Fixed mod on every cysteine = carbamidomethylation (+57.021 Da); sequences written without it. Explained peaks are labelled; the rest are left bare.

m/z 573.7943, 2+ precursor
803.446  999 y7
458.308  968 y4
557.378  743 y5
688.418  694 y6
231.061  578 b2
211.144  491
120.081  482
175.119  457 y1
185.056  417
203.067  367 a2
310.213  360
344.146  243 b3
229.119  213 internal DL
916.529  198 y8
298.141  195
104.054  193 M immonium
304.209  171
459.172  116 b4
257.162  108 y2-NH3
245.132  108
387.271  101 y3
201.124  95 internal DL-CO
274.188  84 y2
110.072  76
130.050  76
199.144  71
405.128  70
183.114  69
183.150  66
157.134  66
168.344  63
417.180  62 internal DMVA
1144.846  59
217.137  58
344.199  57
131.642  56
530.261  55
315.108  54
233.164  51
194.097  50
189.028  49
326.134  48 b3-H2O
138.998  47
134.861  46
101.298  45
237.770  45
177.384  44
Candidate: DDLDMVAIVR
Estimated probability: 99%
Mods: none
Monoisotopic mass: 1145.5751 Da
Mass error: -0.9 ppm
Explained intensity: 64%
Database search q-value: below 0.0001
Protein's organism: Homo sapiens
Peptide ends: one end was not made by the enzyme
Order taken from the database: none

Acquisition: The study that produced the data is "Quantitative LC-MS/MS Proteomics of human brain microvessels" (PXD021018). The analysed material came from Homo sapiens. The sample: material: brain microvessels; extract: tryptic peptides (FASP). Protease: trypsin. The instrument in this experiment was Q Exactive HF; ions were fragmented by HCD.